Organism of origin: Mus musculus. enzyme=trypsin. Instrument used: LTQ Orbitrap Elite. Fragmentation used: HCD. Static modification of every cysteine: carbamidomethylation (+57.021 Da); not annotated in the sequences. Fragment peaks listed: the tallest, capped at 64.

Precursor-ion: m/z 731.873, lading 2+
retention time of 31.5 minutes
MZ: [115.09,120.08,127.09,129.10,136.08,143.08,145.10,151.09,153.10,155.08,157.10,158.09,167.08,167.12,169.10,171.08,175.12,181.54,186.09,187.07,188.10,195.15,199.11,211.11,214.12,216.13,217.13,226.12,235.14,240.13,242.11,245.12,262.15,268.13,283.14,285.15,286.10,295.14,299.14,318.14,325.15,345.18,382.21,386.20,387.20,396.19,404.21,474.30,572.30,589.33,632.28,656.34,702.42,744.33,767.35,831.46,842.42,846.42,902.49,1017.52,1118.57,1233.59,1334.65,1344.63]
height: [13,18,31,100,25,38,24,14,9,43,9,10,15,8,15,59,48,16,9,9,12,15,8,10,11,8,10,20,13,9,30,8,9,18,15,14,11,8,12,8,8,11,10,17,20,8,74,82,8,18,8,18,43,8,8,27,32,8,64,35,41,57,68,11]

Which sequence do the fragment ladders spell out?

Precursor (2+) at m/z 731.873: neutral mass 1461.731 Da.

y-ion series, C-terminus onward, starting at 19.018 (water plus a proton):
y1 175.12: +156.10 = R
y2 262.15: +87.03 = S
y4 474.30: +212.15 = tentatively L/I + V, order unknown
y5 589.33: +115.03 = D
y6 702.42: +113.09 = L/I
y7 831.46: +129.04 = E
y8 902.49: +71.03 = A
y9 1017.52: +115.03 = D
y10 1118.57: +101.05 = T
y11 1233.59: +115.02 = D
y12 1334.65: +101.06 = T
Going from the last y ion to the whole peptide (MH+): 128.09 = K

b ions in order from the N-terminus, measured from a proton (1.007):
b? 345.18: +344.17 = a gap, left open
b? 632.28: +287.10 = a gap, left open

From these steps alone: KTDTDAELD[212.15]SR. Read L as L or I.

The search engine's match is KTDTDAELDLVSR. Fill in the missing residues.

LV weighs 212.152, for the gap of 212.15.
Total: 1461.731 Da calculated, 1461.731 Da from the precursor.

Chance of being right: 0.99
Marked peaks: 158.09 y1-17 | 175.12 y1 | 245.12 y2-17 | 262.15 y2 | 345.18 b3 | 474.30 y4 | 572.30 y5-17 | 589.33 y5 | 632.28 b6 | 702.42 y6 | 831.46 y7 | 902.49 y8 | 1017.52 y9 | 1118.57 y10 | 1233.59 y11 | 1334.65 y12